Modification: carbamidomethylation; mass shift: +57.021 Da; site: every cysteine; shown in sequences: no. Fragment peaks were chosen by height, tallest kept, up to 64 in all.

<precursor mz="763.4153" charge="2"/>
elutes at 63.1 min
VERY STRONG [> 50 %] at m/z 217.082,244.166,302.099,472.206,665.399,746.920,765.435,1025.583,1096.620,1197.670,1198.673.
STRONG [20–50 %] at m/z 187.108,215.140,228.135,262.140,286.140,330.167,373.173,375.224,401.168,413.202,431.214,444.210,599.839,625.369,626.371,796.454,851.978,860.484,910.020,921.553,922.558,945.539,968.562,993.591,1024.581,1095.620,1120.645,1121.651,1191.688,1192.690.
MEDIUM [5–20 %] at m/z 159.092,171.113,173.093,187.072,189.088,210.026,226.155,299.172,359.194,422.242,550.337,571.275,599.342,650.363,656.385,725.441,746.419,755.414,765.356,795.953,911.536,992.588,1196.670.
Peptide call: TDITAGGSVVHIIDK [secure, 99%]
Modified residues: none; Monoisotopic mass: 1524.8148 Da; Bonds covered: 7 of 14; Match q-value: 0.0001; Protein match: FAS1 domain-containing protein (CHLRE_12g492600v5, A8JDR9); Protein positions: 151-165; Organism: Chlamydomonas reinhardtii; Order not fixed by the main ion series: T1-D2, G6-V10, H11-I12, D14-K15
Peak annotations: 262.140: y2; 375.224: y3; 625.369: y5; 1024.581: y10; 1095.620: y11; 1196.670: y12; 217.082: b2; 330.167: b3; 431.214: b4; 413.202: b4-H2O; 189.088: a2
Probable co-eluting peptide: ADDVAVQVGATAAGAAGAKPPAGVPK, 3+, precursor 763.75. Ions: 187.072: b2; 244.166: y2; 302.099: b3; 401.168: b4; 472.206: b5; 571.275: b6; 665.399: y7; 921.553: y10; 992.588: y11; 1120.645: y13; 1191.688: y14

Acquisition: Taxonomy: Chlamydomonas reinhardtii. Proteolysis was carried out with trypsin. The measurements were made on Orbitrap Exploris 480.